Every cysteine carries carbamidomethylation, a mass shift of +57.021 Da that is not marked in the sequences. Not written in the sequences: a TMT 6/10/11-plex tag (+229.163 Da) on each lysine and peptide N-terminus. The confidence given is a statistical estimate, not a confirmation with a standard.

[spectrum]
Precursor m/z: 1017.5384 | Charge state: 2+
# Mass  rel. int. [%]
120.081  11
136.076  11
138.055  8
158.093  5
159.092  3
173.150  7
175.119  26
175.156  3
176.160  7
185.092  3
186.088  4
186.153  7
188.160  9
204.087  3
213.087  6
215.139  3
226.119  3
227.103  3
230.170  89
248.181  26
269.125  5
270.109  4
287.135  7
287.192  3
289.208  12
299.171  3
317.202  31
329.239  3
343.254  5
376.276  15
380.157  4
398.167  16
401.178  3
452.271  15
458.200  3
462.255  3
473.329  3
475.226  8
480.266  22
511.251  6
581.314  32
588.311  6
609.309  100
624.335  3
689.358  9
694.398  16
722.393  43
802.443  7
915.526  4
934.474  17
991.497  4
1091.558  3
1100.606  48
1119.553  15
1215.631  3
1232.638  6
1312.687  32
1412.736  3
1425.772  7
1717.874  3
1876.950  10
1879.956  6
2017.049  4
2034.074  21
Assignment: SYELPDGQIITIGNER
Probability correct: 0.99
PTMs: only the fixed ones | Calculated monoisotopic mass: 2033.0632 Da | Precursor mass error: -0.5 ppm | Explained intensity: 81% | Observed mass: 2033.062 Da | Order not shown by the fragments: G13-E15
Identified fragments: 136.076: immonium Y; 158.093: y(1)-NH3; 175.119: y(1); 185.092: int(PD-CO); 186.088: int(GQ); 213.087: int(PD); 215.139: int(IT); 230.170: intact tag; 270.109: int(PDG); 287.135: y(2)-NH3; 289.208: a(1); 299.171: int(GQI); 317.202: b(1); 398.167: int(PDGQ); 401.178: y(3)-NH3; 452.271: a(2); 458.200: y(4)-NH3; 462.255: b(2)-H2O; 475.226: y(4); 480.266: b(2); 511.251: int(PDGQI); 581.314: a(3); 588.311: y(5); 609.309: b(3); 624.335: int(PDGQII); 689.358: y(6); 694.398: a(4); 722.393: b(4); 802.443: y(7); 915.526: y(8); 934.474: b(6); 991.497: b(7); 1091.558: a(8); 1100.606: y(10); 1119.553: b(8); 1215.631: y(11); 1232.638: b(9); 1312.687: y(12); 1425.772: y(13); 1717.874: y(15); 2034.074: p

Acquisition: Enzyme used for proteolysis: trypsin. Recorded on Q Exactive. Peaks come from MaxQuant's processed lists, in which most multiply charged fragments are given as 1+.